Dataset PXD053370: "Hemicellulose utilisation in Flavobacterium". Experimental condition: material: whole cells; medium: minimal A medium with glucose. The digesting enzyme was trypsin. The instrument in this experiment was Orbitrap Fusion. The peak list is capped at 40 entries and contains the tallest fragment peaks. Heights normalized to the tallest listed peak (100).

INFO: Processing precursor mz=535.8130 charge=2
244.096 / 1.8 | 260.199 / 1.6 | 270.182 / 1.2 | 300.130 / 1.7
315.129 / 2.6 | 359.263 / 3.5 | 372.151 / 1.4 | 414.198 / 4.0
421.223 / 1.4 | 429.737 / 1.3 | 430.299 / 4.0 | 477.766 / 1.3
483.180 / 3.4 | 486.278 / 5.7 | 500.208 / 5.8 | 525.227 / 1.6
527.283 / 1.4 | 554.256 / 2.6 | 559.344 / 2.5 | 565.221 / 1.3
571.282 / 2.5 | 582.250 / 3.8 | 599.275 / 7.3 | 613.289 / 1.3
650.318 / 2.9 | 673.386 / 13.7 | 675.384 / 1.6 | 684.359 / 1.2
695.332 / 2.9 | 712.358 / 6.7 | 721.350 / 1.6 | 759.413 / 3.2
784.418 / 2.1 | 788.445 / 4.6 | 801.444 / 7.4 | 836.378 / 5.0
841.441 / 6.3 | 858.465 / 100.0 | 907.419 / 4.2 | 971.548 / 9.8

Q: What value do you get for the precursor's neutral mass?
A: 1069.611 Da, which is the difference m/z − 1.00728 multiplied by 2.

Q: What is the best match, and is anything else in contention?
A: VIGQNEAVLK
P(correct): 0.99

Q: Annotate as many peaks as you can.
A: 858.465 -> y8, 673.386 -> y6, 971.548 -> y9, 801.444 -> y7, 712.358 -> b7, 841.441 -> y8-NH3, 486.278 -> y9++, 430.299 -> y4, 414.198 -> internal NEAV, 359.263 -> y3, 695.332 -> b7-NH3, 315.129 -> internal NEA, 559.344 -> y5, 784.418 -> y7-NH3, 300.130 -> internal GQN, 260.199 -> y2, 372.151 -> internal QNE, 421.223 -> y8-NH3++, 477.766 -> y9-NH3++, 429.737 -> y8++, 270.182 -> b3

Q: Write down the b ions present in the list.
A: b3 and b7.

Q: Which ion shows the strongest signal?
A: m/z 858.465, ion y8, the last 8 residues (GQNEAVLK), charge 1+.

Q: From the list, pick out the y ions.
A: y2, y3, y4, y5, y6, y7, y8 and y9.

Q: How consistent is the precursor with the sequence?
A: The calculated value is m/z 535.8139, and the resulting error is -1.6 ppm.